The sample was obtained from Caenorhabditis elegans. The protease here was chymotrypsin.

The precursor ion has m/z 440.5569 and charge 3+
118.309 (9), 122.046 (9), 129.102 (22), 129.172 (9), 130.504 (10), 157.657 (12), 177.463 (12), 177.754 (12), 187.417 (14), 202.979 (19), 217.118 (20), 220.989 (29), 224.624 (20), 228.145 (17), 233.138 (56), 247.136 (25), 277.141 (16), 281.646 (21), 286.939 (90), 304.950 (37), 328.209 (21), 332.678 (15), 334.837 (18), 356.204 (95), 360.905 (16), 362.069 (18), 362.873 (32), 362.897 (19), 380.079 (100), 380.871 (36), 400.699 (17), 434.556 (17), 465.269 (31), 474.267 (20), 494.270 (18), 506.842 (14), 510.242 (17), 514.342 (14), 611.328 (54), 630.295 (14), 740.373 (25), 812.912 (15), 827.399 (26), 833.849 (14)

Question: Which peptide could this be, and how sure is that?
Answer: RAQHSEHRTPT (confidence 99%)

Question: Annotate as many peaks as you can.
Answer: 217.118 y2; 228.145 b2; 247.136 b4(2+); 281.646 b5-18(2+); 328.209 a3; 356.204 b3; 434.556 parent-18(3+); 474.267 y4; 510.242 internal SEHR; 611.328 y5; 740.373 y6; 827.399 y7

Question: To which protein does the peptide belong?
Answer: Glutamate dehydrogenase (gdh-1, Q23621), residues 114 to 124.

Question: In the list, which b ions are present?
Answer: b2, b3 and b4.

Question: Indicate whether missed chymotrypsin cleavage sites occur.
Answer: No missed sites.